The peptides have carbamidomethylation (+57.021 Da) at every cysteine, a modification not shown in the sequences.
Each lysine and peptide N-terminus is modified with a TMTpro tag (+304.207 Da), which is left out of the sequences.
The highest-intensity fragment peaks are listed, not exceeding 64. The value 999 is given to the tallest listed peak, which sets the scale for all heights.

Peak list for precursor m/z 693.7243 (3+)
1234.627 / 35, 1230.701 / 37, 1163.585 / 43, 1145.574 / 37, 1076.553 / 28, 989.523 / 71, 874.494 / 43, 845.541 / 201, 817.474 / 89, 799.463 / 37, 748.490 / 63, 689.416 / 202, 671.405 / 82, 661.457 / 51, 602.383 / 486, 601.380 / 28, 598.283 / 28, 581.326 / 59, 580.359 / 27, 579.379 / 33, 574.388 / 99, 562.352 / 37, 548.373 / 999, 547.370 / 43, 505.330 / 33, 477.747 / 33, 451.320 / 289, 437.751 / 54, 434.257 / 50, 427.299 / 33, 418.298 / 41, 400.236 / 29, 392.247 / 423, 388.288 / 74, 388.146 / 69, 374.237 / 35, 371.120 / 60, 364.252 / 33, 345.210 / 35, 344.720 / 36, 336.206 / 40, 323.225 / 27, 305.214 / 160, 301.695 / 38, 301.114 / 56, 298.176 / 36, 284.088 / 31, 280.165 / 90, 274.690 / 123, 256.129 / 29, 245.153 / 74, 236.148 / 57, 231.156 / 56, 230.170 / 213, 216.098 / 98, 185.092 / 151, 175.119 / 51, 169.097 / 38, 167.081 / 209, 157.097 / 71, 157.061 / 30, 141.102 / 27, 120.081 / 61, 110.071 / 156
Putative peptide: SPLSQGDSSAPSLPK - very high, 99%
Modified residues: only the fixed ones; Monoisotopic mass: 2078.1505 Da; Error: +0.3 ppm; Share of listed intensity explained: 74%; Organism: Homo sapiens; Stretches of unproven order: P2-L3
Ion assignments:
1234.627 / 35 = b10+, 1230.701 / 37 = ?, 1163.585 / 43 = b9+, 1145.574 / 37 = b9-H2O+, 1076.553 / 28 = b8+, 989.523 / 71 = b7+, 874.494 / 43 = b6+, 845.541 / 201 = y5+, 817.474 / 89 = b5+, 799.463 / 37 = b5-H2O+, 748.490 / 63 = y4+, 689.416 / 202 = b4+, 671.405 / 82 = b4-H2O+, 661.457 / 51 = y3+, 602.383 / 486 = b3+, 601.380 / 28 = ?, 598.283 / 28 = internal PLSQGD, 581.326 / 59 = ?, 580.359 / 27 = ?, 579.379 / 33 = ?, 574.388 / 99 = a3+, 562.352 / 37 = ?, 548.373 / 999 = y2+, 547.370 / 43 = ?, 505.330 / 33 = ?, 477.747 / 33 = ?, 451.320 / 289 = y1+, 437.751 / 54 = ?, 434.257 / 50 = ?, 427.299 / 33 = ?, 418.298 / 41 = ?, 400.236 / 29 = ?, 392.247 / 423 = b1+, 388.288 / 74 = ?, 388.146 / 69 = internal SQGD, 374.237 / 35 = ?, 371.120 / 60 = ?, 364.252 / 33 = a1+, 345.210 / 35 = ?, 344.720 / 36 = ?, 336.206 / 40 = ?, 323.225 / 27 = ?, 305.214 / 160 = tag ion, 301.695 / 38 = ?, 301.114 / 56 = internal QGD, 298.176 / 36 = internal PLS, 284.088 / 31 = ?, 280.165 / 90 = internal PLS-H2O, 274.690 / 123 = y2++, 256.129 / 29 = internal SAP, 245.153 / 74 = ?, 236.148 / 57 = ?, 231.156 / 56 = ?, 230.170 / 213 = ?, 216.098 / 98 = internal SQ, 185.092 / 151 = internal PS, 175.119 / 51 = ?, 169.097 / 38 = internal AP, 167.081 / 209 = internal PS-H2O, 157.097 / 71 = internal PS-CO, 157.061 / 30 = ?, 141.102 / 27 = internal AP-CO, 120.081 / 61 = ?, 110.071 / 156 = ?

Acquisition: The sample under study is from Homo sapiens. Protease for the digest: trypsin. These are HCD spectra acquired on Orbitrap Exploris 480.